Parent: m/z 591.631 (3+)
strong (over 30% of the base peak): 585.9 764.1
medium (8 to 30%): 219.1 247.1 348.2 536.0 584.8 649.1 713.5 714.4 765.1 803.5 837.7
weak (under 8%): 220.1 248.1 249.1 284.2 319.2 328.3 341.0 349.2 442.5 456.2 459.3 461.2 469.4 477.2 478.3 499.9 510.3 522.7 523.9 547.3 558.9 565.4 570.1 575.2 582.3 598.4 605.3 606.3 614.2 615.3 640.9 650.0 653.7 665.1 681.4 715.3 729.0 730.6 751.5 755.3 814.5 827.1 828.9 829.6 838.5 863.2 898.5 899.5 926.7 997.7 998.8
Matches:
#1 VFTEQGIDAVVHC(cam)AAR	high, 99%
PTMs: carbamidomethylation on C13; Molecular formula: C76H121N23O24S; Calculated mass: 1771.8676 Da; Protein match: UDP-glucose 4-epimerase (H641_03365, U1F035); Observed mass: 1771.871 Da; Residues the ladder does not order: E4-Q5, G6-I7, D8-V11, H12-R16
Fragment ions: 614.2 y5; 499.9 y9++; 584.8 y11++; 764.1 y14++; 837.7 y15++; 247.1 b2; 348.2 b3; 605.3 b5; 219.1 a2; 649.1 y12++ or b12++; 713.5 y13++ or y6; 585.9 precursor-H2O+++; 606.3 b5 13C

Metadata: Source species: Cutibacterium granulosum DSM 20700. Enzymatic digestion was performed using trypsin. Instrument: Orbitrap Fusion Lumos (fragmentation by CID). Fragments were measured at unit resolution, so match them within 0.5 m/z.